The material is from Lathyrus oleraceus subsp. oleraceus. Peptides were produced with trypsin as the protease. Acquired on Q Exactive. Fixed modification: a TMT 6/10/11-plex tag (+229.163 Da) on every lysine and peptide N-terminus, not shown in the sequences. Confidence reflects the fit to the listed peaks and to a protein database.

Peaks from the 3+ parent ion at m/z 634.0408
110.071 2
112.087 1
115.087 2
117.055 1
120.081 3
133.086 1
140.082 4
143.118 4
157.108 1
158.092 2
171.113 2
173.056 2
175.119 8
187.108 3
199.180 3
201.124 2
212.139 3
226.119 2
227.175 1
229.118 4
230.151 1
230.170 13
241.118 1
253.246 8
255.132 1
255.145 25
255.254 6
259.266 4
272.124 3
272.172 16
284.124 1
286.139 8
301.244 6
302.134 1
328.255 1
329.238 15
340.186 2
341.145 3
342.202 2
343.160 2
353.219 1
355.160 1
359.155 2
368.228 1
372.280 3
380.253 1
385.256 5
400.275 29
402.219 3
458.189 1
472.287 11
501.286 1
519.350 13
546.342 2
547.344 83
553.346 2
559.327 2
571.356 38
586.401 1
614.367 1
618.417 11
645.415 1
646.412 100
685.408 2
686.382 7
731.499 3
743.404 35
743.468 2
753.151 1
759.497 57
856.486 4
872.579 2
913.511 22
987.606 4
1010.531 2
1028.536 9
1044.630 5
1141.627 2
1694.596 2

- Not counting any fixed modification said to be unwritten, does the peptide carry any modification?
  No, there is none to report.

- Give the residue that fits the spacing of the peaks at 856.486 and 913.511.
  The gap is 57.025, which matches glycine (G), residue mass 57.021.

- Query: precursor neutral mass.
  The neutral mass is 1899.101 Da, from (m/z − 1.00728) × 3.

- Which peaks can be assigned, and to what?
  175.119 is y1, 272.172 is y2, 385.256 is y3, 472.287 is y4, 571.356 is y5, 686.382 is y6, 743.404 is y7, 856.486 is y8, 913.511 is y9, 1028.536 is y10, 1141.627 is y11, 329.238 is b1, 400.275 is b2, 547.344 is b3, 646.412 is b4, 759.497 is b5, 872.579 is b6, 987.606 is b7, 1044.630 is b8, 157.108 is y1-H2O, 158.092 is y1-NH3, 255.145 is y2-NH3, 368.228 is y3-NH3, 553.346 is y5-H2O, 1010.531 is y10-H2O, 301.244 is a1, 372.280 is a2, 519.350 is a3, 618.417 is a4, 731.499 is a5, 143.118 is internal-GL-CO, 171.113 is internal-GL, 173.056 is internal-DG, 187.108 is internal-VS, 199.180 is internal-LI-CO, 201.124 is internal-SL, 227.175 is internal-LI, 229.118 is internal-ID, 272.124 is internal-GDV, 284.124 is internal-DVS-H2O, 286.139 is internal-IDG, 302.134 is internal-DVS, 342.202 is internal-LID, 343.160 is internal-DGLG, 359.155 is internal-GDVS, 112.087 is imm R-NH3, 120.081 is imm F, 230.170 is cleaved tag

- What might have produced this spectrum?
  VAFVLIDGLGDVSLPR, 0.99

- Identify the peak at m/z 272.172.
  The peak at m/z 272.172 is y2: the last 2 residues (PR), charge 1+.